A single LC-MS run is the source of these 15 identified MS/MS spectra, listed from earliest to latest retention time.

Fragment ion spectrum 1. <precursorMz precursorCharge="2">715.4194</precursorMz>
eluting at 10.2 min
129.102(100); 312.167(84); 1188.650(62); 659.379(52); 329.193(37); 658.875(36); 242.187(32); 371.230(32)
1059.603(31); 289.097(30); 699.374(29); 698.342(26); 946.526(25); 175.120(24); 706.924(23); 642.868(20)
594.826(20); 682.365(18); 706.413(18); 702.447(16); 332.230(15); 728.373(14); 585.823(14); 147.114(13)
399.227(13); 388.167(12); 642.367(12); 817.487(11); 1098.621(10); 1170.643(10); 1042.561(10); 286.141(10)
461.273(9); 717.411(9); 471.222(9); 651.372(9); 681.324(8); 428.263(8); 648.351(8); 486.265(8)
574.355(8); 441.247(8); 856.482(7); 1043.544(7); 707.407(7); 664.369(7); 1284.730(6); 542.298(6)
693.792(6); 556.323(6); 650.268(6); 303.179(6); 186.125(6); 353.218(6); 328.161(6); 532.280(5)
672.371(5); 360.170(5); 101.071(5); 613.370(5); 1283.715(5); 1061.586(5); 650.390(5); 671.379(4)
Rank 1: IKEIEDKIEGKK
Probability: 0.99
PTMs: none
From protein: DUF22 domain-containing protein (MMP1047, Q6LYE4)
Protein's organism: Methanococcus maripaludis
Peaks accounted for:
147.114  y1
332.230  y3
461.273  y4
574.355  y5
702.447  y6
817.487  y7
946.526  y8
1059.603  y9
1188.650  y10
594.826  y10 2+
658.875  y11 2+
242.187  b2
371.230  b3
728.373  b6
856.482  b7
1098.621  b9
1283.715  b11
642.367  b11 2+
129.102  y1-H2O
1042.561  y9-NH3
1170.643  y10-H2O
585.823  y10-H2O 2+
353.218  b3-H2O
706.413  precursor-H2O 2+
659.379  y11 2+ M+1

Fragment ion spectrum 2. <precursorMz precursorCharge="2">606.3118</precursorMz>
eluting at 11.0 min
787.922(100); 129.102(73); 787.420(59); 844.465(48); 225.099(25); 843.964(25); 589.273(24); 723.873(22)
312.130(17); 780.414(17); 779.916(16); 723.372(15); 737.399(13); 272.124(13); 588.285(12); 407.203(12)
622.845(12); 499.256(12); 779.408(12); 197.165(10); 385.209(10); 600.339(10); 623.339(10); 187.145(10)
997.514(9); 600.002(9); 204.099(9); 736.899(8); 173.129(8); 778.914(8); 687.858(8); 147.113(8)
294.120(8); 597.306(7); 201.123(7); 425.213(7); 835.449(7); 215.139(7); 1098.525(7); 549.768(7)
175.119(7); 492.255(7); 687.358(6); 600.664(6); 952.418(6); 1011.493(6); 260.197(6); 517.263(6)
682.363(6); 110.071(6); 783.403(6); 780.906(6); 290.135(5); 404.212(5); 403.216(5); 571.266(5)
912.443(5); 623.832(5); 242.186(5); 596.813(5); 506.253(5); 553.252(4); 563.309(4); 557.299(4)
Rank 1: ISSYEKEDLK
Probability: 0.90
PTMs: none
From protein: Prephenate dehydrogenase (tyrA, Q6LX39)
Protein's organism: Methanococcus maripaludis
Peaks accounted for:
147.113  y1
260.197  y2
1011.493  y8
506.253  y8 2+
1098.525  y9
549.768  y9 2+
201.123  b2
952.418  b8
129.102  y1-H2O
242.186  y2-H2O
173.129  a2
597.306  precursor-H2O 2+

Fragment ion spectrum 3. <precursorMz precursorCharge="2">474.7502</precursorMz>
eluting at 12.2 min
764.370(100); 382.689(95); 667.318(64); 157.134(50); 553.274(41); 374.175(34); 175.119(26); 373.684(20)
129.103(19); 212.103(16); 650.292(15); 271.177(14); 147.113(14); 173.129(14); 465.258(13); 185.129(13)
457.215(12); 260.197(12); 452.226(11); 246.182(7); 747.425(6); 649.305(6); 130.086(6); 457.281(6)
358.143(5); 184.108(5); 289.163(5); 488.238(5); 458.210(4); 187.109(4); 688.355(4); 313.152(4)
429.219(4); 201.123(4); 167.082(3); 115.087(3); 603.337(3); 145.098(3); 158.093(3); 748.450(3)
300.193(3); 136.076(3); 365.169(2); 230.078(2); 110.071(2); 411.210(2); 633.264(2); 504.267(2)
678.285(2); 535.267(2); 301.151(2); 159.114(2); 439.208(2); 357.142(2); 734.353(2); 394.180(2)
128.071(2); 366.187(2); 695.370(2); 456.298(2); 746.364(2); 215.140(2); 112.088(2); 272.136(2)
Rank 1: ALPNTYNR
Probability: 0.99
PTMs: none
From protein: Argininosuccinate lyase (argH, O74026)
Protein's organism: Methanococcus maripaludis
Peaks accounted for:
175.119  y1
289.163  y2
452.226  y3
553.274  y4
667.318  y5
764.370  y6
382.689  y6 2+
185.129  b2
158.093  y1-NH3
272.136  y2-NH3
535.267  y4-H2O
649.305  y5-H2O
650.292  y5-NH3
746.364  y6-H2O
373.684  y6-H2O 2+
374.175  y6-NH3 2+
157.134  a2
184.108  PN-CO internal
212.103  PN internal
313.152  PNT internal
112.088  immonium R-NH3
136.076  immonium Y

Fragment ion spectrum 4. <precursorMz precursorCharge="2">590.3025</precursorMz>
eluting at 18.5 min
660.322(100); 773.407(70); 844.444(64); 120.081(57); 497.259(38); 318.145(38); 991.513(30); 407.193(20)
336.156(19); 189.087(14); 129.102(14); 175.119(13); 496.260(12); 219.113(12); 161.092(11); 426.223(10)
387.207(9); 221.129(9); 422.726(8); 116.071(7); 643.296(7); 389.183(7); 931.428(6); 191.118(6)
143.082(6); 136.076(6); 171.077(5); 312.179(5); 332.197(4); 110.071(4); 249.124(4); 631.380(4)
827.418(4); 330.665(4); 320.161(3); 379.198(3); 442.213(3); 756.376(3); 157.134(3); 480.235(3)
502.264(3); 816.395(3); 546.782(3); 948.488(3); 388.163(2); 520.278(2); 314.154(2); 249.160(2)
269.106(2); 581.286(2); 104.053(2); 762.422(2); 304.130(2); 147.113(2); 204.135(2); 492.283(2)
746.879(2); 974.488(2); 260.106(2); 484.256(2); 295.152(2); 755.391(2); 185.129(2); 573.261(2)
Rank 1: STFALYANHR
Probability: 0.99
PTMs: none
From protein: 3,4-dihydroxy-2-butanone 4-phosphate synthase (ribB, Q6M0T5)
Protein's organism: Methanococcus maripaludis
Peaks accounted for:
175.119  y1
312.179  y2
426.223  y3
497.259  y4
660.322  y5
330.665  y5 2+
773.407  y6
387.207  y6 2+
844.444  y7
422.726  y7 2+
991.513  y8
496.260  y8 2+
546.782  y9 2+
189.087  b2
336.156  b3
407.193  b4
520.278  b5
295.152  y2-NH3
480.235  y4-NH3
643.296  y5-NH3
756.376  y6-NH3
827.418  y7-NH3
974.488  y8-NH3
171.077  b2-H2O
318.145  b3-H2O
389.183  b4-H2O
502.264  b5-H2O
161.092  a2
379.198  a4
492.283  a5
157.134  AL-CO internal
185.129  AL internal
191.118  FA-CO internal
219.113  FA internal
221.129  TF-CO internal
249.124  TF internal
320.161  TFA internal
332.197  FAL internal
110.071  immonium H
120.081  immonium F
136.076  immonium Y

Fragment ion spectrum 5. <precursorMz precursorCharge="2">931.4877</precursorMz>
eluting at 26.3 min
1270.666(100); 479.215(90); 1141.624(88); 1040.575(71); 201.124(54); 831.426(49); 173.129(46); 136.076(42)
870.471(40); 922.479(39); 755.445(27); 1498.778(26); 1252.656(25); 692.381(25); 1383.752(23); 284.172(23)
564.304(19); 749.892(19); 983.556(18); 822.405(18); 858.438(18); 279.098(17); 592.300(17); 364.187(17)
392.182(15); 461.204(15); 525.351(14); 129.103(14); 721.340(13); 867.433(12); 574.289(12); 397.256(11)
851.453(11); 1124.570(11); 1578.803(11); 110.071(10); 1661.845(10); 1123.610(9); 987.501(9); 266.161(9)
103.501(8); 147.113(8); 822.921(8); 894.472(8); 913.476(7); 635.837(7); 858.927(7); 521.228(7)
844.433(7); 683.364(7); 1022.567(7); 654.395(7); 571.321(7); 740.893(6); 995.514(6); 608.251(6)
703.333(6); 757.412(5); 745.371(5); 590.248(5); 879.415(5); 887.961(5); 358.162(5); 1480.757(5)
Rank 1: SLYDIETGIDTEKLHK
Probability: 0.99
PTMs: none
From protein: Putative (R)-citramalate synthase CimA (cimA, Q6LYH3)
Protein's organism: Methanococcus maripaludis
Peaks accounted for:
147.113  y1
284.172  y2
397.256  y3
525.351  y4
654.395  y5
755.445  y6
870.471  y7
983.556  y8
1040.575  y9
1141.624  y10
571.321  y10 2+
1270.666  y11
635.837  y11 2+
1383.752  y12
692.381  y12 2+
1498.778  y13
749.892  y13 2+
1661.845  y14
831.426  y14 2+
887.961  y15 2+
201.124  b2
364.187  b3
479.215  b4
592.300  b5
721.340  b6
879.415  b8
1578.803  b14
858.438  b15 2+
129.103  y1-H2O
266.161  y2-H2O
1022.567  y9-H2O
1123.610  y10-H2O
1252.656  y11-H2O
1480.757  y13-H2O
740.893  y13-H2O 2+
461.204  b4-H2O
574.289  b5-H2O
703.333  b6-H2O
173.129  a2
564.304  a5
922.479  precursor-H2O 2+
279.098  YD internal
358.162  DIE internal
392.182  LYD internal
521.228  YDIE internal
110.071  immonium H
136.076  immonium Y

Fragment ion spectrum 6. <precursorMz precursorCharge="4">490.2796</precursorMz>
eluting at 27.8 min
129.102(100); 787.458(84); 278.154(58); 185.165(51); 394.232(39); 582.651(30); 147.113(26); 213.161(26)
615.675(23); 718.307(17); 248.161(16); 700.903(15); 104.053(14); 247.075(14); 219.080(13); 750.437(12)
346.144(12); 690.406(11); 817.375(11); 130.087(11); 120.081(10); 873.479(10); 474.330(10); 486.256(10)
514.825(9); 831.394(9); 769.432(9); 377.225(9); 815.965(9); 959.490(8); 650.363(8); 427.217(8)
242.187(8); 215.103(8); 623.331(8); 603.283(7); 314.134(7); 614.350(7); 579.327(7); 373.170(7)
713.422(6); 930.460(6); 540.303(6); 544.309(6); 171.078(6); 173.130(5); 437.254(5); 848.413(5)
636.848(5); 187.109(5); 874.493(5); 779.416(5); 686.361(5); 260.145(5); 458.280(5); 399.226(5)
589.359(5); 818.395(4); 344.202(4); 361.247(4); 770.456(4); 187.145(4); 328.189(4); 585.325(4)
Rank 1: IVDMVKEDLKPTDILTK
Probability: 0.99
PTMs: none
From protein: Dihydroxy-acid dehydratase (ilvD, Q6M0F3)
Protein's organism: Methanococcus maripaludis
Peaks accounted for:
147.113  y1
248.161  y2
361.247  y3
474.330  y4
589.359  y5
690.406  y6
787.458  y7
394.232  y7 2+
458.280  y8 2+
514.825  y9 2+
636.848  y11 2+
700.903  y12 2+
750.437  y13 2+
815.965  y14 2+
544.309  y14 3+
873.479  y15 2+
582.651  y15 3+
615.675  y16 3+
213.161  b2
328.189  b3
930.460  b8
129.102  y1-H2O
130.087  y1-NH3
185.165  a2
187.109  VD-CO internal
215.103  VD internal
219.080  DM-CO internal
242.187  LK internal
247.075  DM internal
314.134  PTD internal
346.144  VDM internal
427.217  PTDI internal
486.256  KEDL internal
540.303  PTDIL internal
104.053  immonium M

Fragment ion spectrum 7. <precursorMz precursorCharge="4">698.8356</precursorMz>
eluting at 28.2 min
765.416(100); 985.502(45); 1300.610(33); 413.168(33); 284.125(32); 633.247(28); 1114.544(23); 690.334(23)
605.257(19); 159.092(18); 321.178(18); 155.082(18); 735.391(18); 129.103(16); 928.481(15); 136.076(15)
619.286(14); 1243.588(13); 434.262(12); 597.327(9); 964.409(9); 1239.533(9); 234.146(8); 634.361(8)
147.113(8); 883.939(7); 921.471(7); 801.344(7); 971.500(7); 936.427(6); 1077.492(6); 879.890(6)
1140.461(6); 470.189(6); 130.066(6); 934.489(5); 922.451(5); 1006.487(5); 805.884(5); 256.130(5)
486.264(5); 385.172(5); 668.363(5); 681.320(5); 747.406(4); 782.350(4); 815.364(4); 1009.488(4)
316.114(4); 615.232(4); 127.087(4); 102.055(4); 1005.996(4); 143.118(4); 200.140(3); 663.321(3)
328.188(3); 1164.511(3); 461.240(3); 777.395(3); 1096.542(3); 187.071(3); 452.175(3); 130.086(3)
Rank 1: RFEGEYGGEDVKFDELWTTEKEK
Probability: 0.90
PTMs: none
From protein: Uncharacterized protein (MMP1264, Q6LXT3)
Protein's organism: Methanococcus maripaludis
Peaks accounted for:
147.113  y1
735.391  y6
921.471  y7
461.240  y7 2+
777.395  y12 2+
1005.996  y17 2+
619.286  b5
782.350  b6
1140.461  b10
1239.533  b11
815.364  b14 2+
879.890  b15 2+
936.427  b16 2+
129.103  y1-H2O
130.086  y1-NH3
130.066  y2-NH3 2+
102.055  immonium E
136.076  immonium Y
159.092  immonium W

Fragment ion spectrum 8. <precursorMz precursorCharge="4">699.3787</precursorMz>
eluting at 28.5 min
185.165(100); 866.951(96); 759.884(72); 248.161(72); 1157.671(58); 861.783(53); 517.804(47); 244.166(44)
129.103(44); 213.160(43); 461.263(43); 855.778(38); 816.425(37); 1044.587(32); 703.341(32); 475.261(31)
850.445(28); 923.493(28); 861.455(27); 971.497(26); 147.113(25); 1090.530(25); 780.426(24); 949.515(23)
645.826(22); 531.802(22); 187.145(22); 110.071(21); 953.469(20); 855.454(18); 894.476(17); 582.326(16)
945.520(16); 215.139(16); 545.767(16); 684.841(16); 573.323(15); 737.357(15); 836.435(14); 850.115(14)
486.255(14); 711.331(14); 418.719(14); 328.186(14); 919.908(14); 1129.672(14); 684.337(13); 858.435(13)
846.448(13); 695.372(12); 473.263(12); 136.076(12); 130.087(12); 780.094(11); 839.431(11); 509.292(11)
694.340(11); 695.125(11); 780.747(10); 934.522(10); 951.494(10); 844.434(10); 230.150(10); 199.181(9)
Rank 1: LVEDHKNILTIIDTVHNKYNADTK
Probability: 0.99
PTMs: none
From protein: Uncharacterized protein (MMP0262, Q6M0K8)
Protein's organism: Methanococcus maripaludis
Peaks accounted for:
147.113  y1
248.161  y2
711.331  y6
839.431  y7
953.469  y8
1090.530  y9
545.767  y9 2+
645.826  y11 2+
703.341  y12 2+
759.884  y13 2+
816.425  y14 2+
866.951  y15 2+
923.493  y16 2+
780.094  y20 3+
861.455  y22 3+
894.476  y23 3+
213.160  b2
836.435  b7
418.719  b7 2+
949.515  b8
475.261  b8 2+
531.802  b9 2+
582.326  b10 2+
129.103  y1-H2O
130.087  y1-NH3
230.150  y2-H2O
694.340  y12-H2O 2+
858.435  y15-NH3 2+
1044.587  b9-H2O
573.323  b10-H2O 2+
185.165  a2
695.125  precursor-NH3 4+
187.145  LT-CO internal
215.139  LT internal
110.071  immonium H
136.076  immonium Y
695.372  precursor-NH3 4+ M+1
780.426  y20 3+ M+1
861.783  y22 3+ M+1

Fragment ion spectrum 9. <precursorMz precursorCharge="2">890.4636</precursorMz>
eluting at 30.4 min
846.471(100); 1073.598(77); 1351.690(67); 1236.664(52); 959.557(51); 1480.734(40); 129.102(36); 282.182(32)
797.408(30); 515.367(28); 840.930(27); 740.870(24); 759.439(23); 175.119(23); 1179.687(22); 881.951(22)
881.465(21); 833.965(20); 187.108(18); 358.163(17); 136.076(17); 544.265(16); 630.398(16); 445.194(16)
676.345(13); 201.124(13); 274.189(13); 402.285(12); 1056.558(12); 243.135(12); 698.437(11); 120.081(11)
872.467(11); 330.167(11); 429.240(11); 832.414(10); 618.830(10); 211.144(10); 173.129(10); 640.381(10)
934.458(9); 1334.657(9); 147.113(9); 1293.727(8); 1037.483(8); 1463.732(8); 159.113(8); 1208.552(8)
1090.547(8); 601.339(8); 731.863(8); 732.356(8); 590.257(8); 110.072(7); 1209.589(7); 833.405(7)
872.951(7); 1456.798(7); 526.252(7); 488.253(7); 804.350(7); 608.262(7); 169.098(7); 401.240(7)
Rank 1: VSLEDYNLSEDLKVR
Probability: 0.99
PTMs: none
From protein: Hypothetical nucleotide binding protein (MMP0281, Q6M0I9)
Protein's organism: Methanococcus maripaludis
Peaks accounted for:
175.119  y1
274.189  y2
402.285  y3
515.367  y4
630.398  y5
759.439  y6
846.471  y7
959.557  y8
1073.598  y9
1236.664  y10
618.830  y10 2+
1351.690  y11
676.345  y11 2+
1480.734  y12
740.870  y12 2+
797.408  y13 2+
840.930  y14 2+
187.108  b2
429.240  b4
544.265  b5
934.458  b8
1334.657  y11-NH3
731.863  y12-H2O 2+
732.356  y12-NH3 2+
832.414  y14-NH3 2+
169.098  b2-H2O
282.182  b3-H2O
526.252  b5-H2O
804.350  b7-NH3
159.113  a2
401.240  a4
881.465  precursor-H2O 2+
881.951  precursor-NH3 2+
173.129  SL-CO internal
201.124  SL internal
243.135  LE internal
330.167  SLE internal
358.163  LED internal
445.194  SLED internal
136.076  immonium Y

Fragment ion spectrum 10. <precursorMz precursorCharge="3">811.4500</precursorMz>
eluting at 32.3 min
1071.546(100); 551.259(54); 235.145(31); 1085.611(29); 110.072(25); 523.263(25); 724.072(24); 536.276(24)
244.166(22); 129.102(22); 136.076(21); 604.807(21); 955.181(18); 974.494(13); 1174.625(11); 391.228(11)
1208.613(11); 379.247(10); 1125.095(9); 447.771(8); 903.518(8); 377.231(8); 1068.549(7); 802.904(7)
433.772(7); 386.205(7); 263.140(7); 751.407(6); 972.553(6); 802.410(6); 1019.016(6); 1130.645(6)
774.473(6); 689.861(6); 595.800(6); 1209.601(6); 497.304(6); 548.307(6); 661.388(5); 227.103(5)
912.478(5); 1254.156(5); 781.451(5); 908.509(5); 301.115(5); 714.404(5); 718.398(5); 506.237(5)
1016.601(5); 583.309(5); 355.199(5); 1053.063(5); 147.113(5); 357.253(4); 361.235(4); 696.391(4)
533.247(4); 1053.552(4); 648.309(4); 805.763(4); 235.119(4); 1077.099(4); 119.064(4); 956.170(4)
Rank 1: YVPEKIDISEKNLELINSLSK
Probability: 0.99
PTMs: none
From protein: Radical SAM core domain-containing protein (MMP0017, Q6M1A0)
Protein's organism: Methanococcus maripaludis
Peaks accounted for:
147.113  y1
548.307  y5
661.388  y6
774.473  y7
903.518  y8
1016.601  y9
1130.645  y10
908.509  y16 2+
972.553  y17 2+
1085.611  y19 2+
724.072  y19 3+
263.140  b2
129.102  y1-H2O
1077.099  y19-NH3 2+
235.145  a2
355.199  PEK internal
583.309  PEKID internal
696.391  PEKIDI internal
136.076  immonium Y
Probably mixed in: KIHPPAHIVIVSERHEPYFYLLEDLPK (4+), giving y2 244.166, y3 357.253, b3 379.247, y6 714.404, b7 781.451

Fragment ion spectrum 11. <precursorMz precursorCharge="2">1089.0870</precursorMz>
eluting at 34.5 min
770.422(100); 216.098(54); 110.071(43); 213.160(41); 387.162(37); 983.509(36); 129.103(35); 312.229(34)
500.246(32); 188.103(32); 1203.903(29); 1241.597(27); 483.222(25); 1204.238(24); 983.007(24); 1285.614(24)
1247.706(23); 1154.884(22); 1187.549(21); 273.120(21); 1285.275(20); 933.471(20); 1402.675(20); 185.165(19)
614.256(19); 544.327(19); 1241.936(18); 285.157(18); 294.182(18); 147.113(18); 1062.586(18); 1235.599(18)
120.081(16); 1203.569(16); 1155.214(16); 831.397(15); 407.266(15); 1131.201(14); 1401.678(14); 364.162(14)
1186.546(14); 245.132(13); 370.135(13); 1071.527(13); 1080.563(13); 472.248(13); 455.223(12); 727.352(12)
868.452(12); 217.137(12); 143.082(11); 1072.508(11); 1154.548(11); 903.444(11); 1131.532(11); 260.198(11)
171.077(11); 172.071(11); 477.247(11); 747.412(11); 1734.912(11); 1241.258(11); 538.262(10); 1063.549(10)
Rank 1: IVVMGSEDVGKTTLMENLIK
Probability: 0.90
PTMs: none
From protein: Putative GTPase (MMP1715, Q6LWJ4)
Protein's organism: Methanococcus maripaludis
Peaks accounted for:
147.113  y1
260.198  y2
747.412  y6
1062.586  y9
1247.706  y11
1734.912  y16
933.471  y17 2+
983.007  y18 2+
213.160  b2
312.229  b3
831.397  b8
129.103  y1-H2O
185.165  a2
1080.563  precursor-NH3 2+
983.509  y18 2+ M+1
Probably mixed in: NTGNLMLFAGDQKIEHLNNDFYGENISKDDADPEHLFK (4+), giving b2 216.098, b3 273.120, y2 294.182, b4 387.162, y3 407.266, b5 500.246, y4 544.327, y6 770.422, y10 1186.546

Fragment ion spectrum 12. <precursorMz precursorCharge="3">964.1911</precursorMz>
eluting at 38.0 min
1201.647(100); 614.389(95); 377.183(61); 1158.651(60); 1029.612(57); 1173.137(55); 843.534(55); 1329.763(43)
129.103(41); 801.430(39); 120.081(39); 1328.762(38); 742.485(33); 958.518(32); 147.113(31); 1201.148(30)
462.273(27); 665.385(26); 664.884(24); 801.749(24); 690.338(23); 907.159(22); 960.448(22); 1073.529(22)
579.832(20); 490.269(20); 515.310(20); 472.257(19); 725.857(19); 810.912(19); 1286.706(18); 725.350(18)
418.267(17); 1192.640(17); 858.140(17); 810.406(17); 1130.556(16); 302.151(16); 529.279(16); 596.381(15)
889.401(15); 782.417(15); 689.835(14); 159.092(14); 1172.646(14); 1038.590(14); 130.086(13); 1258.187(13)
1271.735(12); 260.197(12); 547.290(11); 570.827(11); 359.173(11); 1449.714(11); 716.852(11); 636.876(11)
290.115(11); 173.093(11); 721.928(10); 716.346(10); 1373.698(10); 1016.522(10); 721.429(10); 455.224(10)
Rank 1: ATFGIGPGDKATFDALGIEWTKPVGTIK
Probability: 0.99
PTMs: none
From protein: 5,10-methylenetetrahydromethanopterin reductase (mer, Q6M159)
Protein's organism: Methanococcus maripaludis
Peaks accounted for:
147.113  y1
260.197  y2
418.267  y4
614.389  y6
742.485  y7
843.534  y8
1029.612  y9
515.310  y9 2+
1158.651  y10
579.832  y10 2+
1271.735  y11
1328.762  y12
664.884  y12 2+
721.429  y13 2+
1172.646  y22 2+
1201.148  y23 2+
173.093  b2
377.183  b4
490.269  b5
547.290  b6
689.835  b14 2+
1449.714  b15
725.350  b15 2+
810.406  b17 2+
129.103  y1-H2O
130.086  y1-NH3
596.381  y6-H2O
570.827  y10-H2O 2+
1192.640  y23-NH3 2+
302.151  b3-H2O
359.173  b4-H2O
472.257  b5-H2O
529.279  b6-H2O
716.346  b15-H2O 2+
462.273  a5
958.518  precursor-NH3 3+
120.081  immonium F
159.092  immonium W
665.385  y12 2+ M+1
690.338  b14 2+ M+1
716.852  b15-H2O 2+ M+1
721.928  y13 2+ M+1
725.857  b15 2+ M+1
810.912  b17 2+ M+1
1329.763  y12 M+1

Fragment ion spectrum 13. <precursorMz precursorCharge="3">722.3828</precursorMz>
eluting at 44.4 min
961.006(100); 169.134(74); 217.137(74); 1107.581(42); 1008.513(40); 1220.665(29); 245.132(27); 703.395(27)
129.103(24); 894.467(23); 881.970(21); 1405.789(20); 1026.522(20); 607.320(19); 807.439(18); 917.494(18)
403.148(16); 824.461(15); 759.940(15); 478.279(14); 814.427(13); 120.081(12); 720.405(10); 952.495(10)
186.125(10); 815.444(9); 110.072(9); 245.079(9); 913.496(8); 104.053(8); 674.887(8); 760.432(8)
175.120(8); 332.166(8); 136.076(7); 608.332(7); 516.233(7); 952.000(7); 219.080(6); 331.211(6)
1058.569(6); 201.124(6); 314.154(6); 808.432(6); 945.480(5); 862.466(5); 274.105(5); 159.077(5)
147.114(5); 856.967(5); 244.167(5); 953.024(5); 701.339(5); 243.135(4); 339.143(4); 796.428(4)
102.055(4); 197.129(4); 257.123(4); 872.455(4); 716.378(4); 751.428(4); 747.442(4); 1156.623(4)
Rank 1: LMSADEIGKIVNSSLEFGVR
Probability: 0.99
PTMs: none
From protein: Probable GTP 3',8-cyclase (moaA, Q6LZQ3)
Protein's organism: Methanococcus maripaludis
Peaks accounted for:
175.120  y1
331.211  y3
478.279  y4
607.320  y5
720.405  y6
807.439  y7
894.467  y8
1008.513  y9
1107.581  y10
1220.665  y11
674.887  y12 2+
1405.789  y13
703.395  y13 2+
759.940  y14 2+
824.461  y15 2+
881.970  y16 2+
917.494  y17 2+
961.006  y18 2+
1026.522  y19 2+
245.132  b2
332.166  b3
945.480  b9
1058.569  b10
751.428  y14-NH3 2+
815.444  y15-H2O 2+
952.000  y18-H2O 2+
952.495  y18-NH3 2+
314.154  b3-H2O
217.137  a2
716.378  precursor-H2O 3+
159.077  SA internal
186.125  GK internal
201.124  SL internal
219.080  MS internal
243.135  EI internal
245.079  DE internal
274.105  SAD internal
403.148  SADE internal
102.055  immonium E
104.053  immonium M
120.081  immonium F

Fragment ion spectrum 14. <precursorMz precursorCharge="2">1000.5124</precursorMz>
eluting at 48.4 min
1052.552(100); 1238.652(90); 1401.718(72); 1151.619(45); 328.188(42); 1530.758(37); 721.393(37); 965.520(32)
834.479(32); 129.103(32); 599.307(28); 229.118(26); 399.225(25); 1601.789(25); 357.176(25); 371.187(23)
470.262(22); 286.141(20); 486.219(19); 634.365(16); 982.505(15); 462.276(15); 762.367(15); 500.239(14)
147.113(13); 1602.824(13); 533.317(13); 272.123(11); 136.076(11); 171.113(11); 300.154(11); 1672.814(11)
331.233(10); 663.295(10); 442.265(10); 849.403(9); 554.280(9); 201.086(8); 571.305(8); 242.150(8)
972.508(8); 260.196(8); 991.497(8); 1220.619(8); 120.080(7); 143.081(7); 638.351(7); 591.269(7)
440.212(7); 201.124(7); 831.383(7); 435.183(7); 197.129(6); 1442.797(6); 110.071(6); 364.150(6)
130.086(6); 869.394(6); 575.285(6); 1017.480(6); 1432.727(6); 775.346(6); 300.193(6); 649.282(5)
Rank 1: LDVAAEYSVSMLSTAMALK
Probability: 0.99
PTMs: none
From protein: Methyl-coenzyme M reductase subunit beta (mcrB, Q6LWZ9)
Protein's organism: Methanococcus maripaludis
Peaks accounted for:
147.113  y1
260.196  y2
331.233  y3
462.276  y4
533.317  y5
634.365  y6
721.393  y7
834.479  y8
965.520  y9
1052.552  y10
1151.619  y11
1238.652  y12
1401.718  y13
1530.758  y14
1601.789  y15
1672.814  y16
229.118  b2
328.188  b3
399.225  b4
470.262  b5
599.307  b6
762.367  b7
849.403  b8
129.103  y1-H2O
130.086  y1-NH3
831.383  b8-H2O
1017.480  b10-H2O
201.124  a2
300.193  a3
442.265  a5
991.497  precursor-H2O 2+
143.081  AA internal
171.113  VA internal
201.086  AE internal
242.150  VAA internal
272.123  AAE internal
286.141  DVA internal
357.176  DVAA internal
364.150  AEY internal
136.076  immonium Y

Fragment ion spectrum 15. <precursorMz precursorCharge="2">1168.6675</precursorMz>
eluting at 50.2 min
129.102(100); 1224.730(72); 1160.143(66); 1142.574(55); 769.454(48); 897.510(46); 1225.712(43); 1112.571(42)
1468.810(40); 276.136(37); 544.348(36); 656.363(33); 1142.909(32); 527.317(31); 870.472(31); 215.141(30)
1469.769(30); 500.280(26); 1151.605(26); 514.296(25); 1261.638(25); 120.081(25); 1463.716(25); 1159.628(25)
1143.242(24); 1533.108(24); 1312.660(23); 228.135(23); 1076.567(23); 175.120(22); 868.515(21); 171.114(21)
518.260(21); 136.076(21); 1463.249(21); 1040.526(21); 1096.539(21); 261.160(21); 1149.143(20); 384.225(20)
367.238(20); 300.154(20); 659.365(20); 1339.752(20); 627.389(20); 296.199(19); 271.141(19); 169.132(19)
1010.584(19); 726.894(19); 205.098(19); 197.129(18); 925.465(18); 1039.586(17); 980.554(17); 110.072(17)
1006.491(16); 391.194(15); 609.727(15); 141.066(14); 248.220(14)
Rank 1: EGIKVELVEDPEILIDGLLNK
Probability: 0.90
PTMs: none
From protein: Basic helix-loop-helix dimerization domain bHLH (MMP1346, Q6LXK4)
Protein's organism: Methanococcus maripaludis
Peaks accounted for:
261.160  y2
544.348  y5
659.365  y6
1224.730  y11
1339.752  y12
1468.810  y13
300.154  b3
527.317  b5
656.363  b6
769.454  b7
868.515  b8
1112.571  b10
129.102  y1-H2O
1010.584  y18-NH3 2+
1159.628  precursor-H2O 2+
1160.143  precursor-NH3 2+

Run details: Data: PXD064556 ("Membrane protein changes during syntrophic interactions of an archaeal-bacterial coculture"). Species in the dataset: Nitratidesulfovibrio vulgaris str. Hildenborough and Methanococcus maripaludis S2. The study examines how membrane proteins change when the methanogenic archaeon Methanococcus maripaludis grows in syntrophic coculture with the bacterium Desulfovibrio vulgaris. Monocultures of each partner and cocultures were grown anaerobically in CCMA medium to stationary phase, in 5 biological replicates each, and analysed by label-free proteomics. Recorded for this sample: treatment: monoculture; material: whole cells; medium: CCMA medium, anaerobic, 37 °C; time: stationary phase. The proteins underwent trypsin digestion. Instrument: Orbitrap Exploris 480, HCD.